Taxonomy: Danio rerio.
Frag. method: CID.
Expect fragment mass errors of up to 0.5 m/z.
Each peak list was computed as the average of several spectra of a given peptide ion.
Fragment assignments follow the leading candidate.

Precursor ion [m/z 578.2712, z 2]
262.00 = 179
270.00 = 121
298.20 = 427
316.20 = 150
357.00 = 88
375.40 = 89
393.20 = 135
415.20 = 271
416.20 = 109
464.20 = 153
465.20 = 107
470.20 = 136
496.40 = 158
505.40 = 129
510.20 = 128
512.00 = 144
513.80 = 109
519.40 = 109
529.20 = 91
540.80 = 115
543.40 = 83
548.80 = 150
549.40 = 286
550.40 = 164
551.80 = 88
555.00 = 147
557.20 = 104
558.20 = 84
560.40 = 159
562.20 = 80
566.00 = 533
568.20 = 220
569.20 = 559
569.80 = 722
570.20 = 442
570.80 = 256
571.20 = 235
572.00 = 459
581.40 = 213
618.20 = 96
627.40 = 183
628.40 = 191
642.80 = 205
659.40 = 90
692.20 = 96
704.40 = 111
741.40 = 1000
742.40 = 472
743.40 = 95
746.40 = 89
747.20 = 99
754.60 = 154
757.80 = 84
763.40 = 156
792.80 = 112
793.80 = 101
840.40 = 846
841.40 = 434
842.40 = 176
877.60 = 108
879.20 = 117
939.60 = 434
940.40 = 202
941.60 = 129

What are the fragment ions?
741.40	y6
840.40	y7
569.20	parent-H2O^2
742.40	y6+i
841.40	y7+i
939.60	y8
298.20	b3-H2O
415.20	b4
940.40	y8+i
627.40	y5
262.00	y2
763.40	b7
464.20	y4
316.20	b3
393.20	y3
529.20	b5
746.40	b7-NH3

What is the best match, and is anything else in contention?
{"DTVVNYAMDK": "high, 99%"}

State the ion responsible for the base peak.
Peak at m/z 741.40, assigned y6: the last 6 residues (NYAMDK), charge 1+.

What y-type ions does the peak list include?
y2, y3, y4, y5, y6, y7 and y8.